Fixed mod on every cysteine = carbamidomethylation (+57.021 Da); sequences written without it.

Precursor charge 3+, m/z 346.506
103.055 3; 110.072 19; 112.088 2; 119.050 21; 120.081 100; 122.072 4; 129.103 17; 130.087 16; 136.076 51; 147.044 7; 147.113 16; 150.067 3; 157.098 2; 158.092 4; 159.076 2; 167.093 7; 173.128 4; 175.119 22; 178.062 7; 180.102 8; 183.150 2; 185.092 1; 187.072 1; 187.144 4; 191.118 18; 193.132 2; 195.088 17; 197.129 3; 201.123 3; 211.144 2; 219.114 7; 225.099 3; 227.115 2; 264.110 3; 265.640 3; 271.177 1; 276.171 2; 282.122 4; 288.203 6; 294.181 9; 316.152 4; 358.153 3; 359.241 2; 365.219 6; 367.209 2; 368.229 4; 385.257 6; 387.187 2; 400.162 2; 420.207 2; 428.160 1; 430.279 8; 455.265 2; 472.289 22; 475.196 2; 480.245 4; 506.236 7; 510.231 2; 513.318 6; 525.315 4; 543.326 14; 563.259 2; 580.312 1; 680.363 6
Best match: YGHSLDAFK
Reliability: 99%
Lower-ranked matches: n/a
Modified residues: none
Molecular formula: C48H68N12O14
Calculated monoisotopic mass: 1036.4978 Da
Matched intensity: 61%
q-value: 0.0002
From protein: Eukaryotic translation initiation factor 2 subunit alpha (NCU08277, Q7S8J0)
Residues: 138-146
Taxon: Neurospora crassa
Measured neutral mass: 1036.496 Da
Order taken from the database: Y1-H3, S4-L5
Explained peaks: 120.081: imm F, 136.076: imm Y, 110.072: imm H, 191.118: internal-AF-CO, 195.088: internal-GH, 129.103: y(1)-H2O, 147.113: y(1), 130.087: y(1)-NH3, 294.181: y(2), 167.093: internal-GH-CO, 219.114: internal-AF, 365.219: y(3), 680.363: y(6), 480.245: y(4), 282.122: internal-GHS, 316.152: internal-SLD, 173.128: internal-SL-CO, 264.110: internal-GHS-H2O, 225.099: internal-HS, 201.123: internal-SL, 358.153: b(3), 276.171: y(2)-H2O, 159.076: internal-DA-CO, 387.187: internal-SLDA, 187.072: internal-DA

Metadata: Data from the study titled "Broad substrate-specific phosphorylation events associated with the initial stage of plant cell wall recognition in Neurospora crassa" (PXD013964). This one is from Neurospora crassa. Conditions of this sample: strain: FGSC 2489; genotype: wild type; medium: Vogel's salts, pre-grown on 2% sucrose; treatment: D-galacturonic acid + L-rhamnose; dose: 1 mM each; time: 2 minute. The digest was prepared with trypsin. The measurements were made on Q Exactive.